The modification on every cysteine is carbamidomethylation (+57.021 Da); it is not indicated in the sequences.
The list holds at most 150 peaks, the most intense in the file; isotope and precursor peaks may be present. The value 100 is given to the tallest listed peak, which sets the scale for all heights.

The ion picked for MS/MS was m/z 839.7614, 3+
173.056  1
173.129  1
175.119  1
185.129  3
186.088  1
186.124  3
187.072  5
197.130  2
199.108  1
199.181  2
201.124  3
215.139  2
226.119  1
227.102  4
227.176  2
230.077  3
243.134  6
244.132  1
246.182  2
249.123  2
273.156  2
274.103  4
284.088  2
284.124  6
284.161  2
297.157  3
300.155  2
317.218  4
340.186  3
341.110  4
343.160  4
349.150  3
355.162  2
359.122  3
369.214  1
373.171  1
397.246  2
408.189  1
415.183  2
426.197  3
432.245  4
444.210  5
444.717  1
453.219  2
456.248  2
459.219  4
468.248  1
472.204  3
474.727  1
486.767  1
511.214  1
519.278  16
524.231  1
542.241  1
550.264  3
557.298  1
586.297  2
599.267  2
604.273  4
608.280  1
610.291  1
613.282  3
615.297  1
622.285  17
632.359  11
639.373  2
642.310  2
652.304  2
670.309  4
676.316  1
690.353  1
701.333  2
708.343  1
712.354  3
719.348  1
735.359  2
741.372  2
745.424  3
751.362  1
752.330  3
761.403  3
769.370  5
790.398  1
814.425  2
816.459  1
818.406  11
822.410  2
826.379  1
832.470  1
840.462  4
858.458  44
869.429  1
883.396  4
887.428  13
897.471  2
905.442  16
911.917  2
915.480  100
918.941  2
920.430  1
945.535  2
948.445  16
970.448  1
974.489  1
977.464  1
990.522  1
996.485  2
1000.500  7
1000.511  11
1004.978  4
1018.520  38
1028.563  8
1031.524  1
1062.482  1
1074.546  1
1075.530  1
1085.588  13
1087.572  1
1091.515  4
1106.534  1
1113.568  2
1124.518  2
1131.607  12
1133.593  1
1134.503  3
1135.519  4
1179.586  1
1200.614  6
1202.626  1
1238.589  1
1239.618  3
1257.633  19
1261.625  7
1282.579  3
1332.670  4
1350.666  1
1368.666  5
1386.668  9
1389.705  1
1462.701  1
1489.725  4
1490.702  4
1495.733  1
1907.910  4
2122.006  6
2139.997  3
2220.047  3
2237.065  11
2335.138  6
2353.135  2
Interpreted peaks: 246.182 y2+, 317.218 y3+, 432.245 y4+, 519.278 y5+, 632.359 y6+, 761.403 y7+, 858.458 y8+, 915.480 y9+, 1028.563 y10+, 1085.588 y11+, 1200.614 y12+, 1257.633 y13+, 1386.668 y14+, 187.072 b2+, 274.103 b3+, 459.219 b5+, 622.285 b6+, 818.406 b8+, 905.442 b9+, 453.219 b9++, 1018.520 b10+, 1131.607 b11+, 1489.725 b15+, 897.471 y9-H2O+, 1239.618 y13-H2O+, 1368.666 y14-H2O+, 741.372 y15-H2O++, 604.273 b6-H2O+, 701.333 b7-H2O+, 887.428 b9-H2O+, 1000.511 b10-H2O+, 557.298 b11-H2O++, 708.343 b14-NH3++, 2353.135 b24-H2O+, 990.522 a10+, 173.056 int GD, 173.129 int SL-CO, 186.124 int GK, 197.130 int PV, 199.108 int PE-CO, 199.181 int LI-CO, 201.124 int SL, 215.139 int IE-CO, 227.102 int PE, 227.176 int LI, 230.077 int GDG, 243.134 int IE, 273.156 int SGK, 284.124 int GPE, 284.161 int PVS, 300.155 int IEG, 340.186 int PEI, 343.160 int GDGI, 359.122 int EGDG, 373.171 int SDAV, 397.246 int PVSL, 415.183 int IEGD, 613.282 int PEISDA, 639.373 int PVSLIE
Best hit: DASGKYPVSLIEGDGIGPEISDAVK [0.99]
Mods: none | Chemical formula: C110H177N27O40 | Calculated monoisotopic mass: 2516.2646 Da | Mass error: -0.9 ppm | Intensity explained: 69% | Bonds covered: 20 of 24 | Precursor neutral mass: 2516.262 Da

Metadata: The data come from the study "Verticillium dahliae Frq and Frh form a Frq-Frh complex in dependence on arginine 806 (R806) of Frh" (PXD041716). Biological source: Verticillium dahliae JR2. Protein digestion was performed with trypsin. MS used: Q Exactive HF. Where isotope peaks gave a fragment's charge, it was converted to its singly charged m/z.